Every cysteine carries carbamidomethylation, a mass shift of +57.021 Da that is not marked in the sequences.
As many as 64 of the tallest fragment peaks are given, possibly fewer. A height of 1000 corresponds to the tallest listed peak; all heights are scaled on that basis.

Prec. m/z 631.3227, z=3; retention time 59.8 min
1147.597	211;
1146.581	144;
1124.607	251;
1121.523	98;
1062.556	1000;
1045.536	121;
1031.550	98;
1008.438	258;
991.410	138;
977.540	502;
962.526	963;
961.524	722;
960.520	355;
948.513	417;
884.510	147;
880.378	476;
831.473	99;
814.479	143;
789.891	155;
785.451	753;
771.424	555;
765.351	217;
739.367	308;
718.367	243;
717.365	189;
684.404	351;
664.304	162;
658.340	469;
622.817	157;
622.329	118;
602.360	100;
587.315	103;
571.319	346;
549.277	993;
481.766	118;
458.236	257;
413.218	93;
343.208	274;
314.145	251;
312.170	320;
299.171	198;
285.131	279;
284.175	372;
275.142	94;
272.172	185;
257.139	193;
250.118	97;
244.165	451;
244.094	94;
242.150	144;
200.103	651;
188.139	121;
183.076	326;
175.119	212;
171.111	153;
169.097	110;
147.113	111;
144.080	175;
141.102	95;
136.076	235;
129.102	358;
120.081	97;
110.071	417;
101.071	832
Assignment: TKADEIILQDTDPNYR [good]
PTMs: none | Molecular formula: C81H130N22O30 | Monoisotopic mass: 1890.9323 Da | Precursor error: +7.4 ppm | Explained intensity: 26% | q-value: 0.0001
Fragment annotation: immonium Q at 101.071; immonium Y at 136.076; y1 at 175.119; y4++ at 275.142; y4 at 549.277; b6 at 658.340; y5 at 664.304; y6 at 765.351; b7 at 771.424; y7 at 880.378; b8 at 884.510; y8-NH3 at 991.410; y8 at 1008.438; y9 at 1121.523

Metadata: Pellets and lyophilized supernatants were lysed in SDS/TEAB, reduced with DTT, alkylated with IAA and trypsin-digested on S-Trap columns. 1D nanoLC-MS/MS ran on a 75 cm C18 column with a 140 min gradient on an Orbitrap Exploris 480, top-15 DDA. Proteolysis was carried out with trypsin. Precursors were fragmented using HCD; instrument: Orbitrap Exploris 480.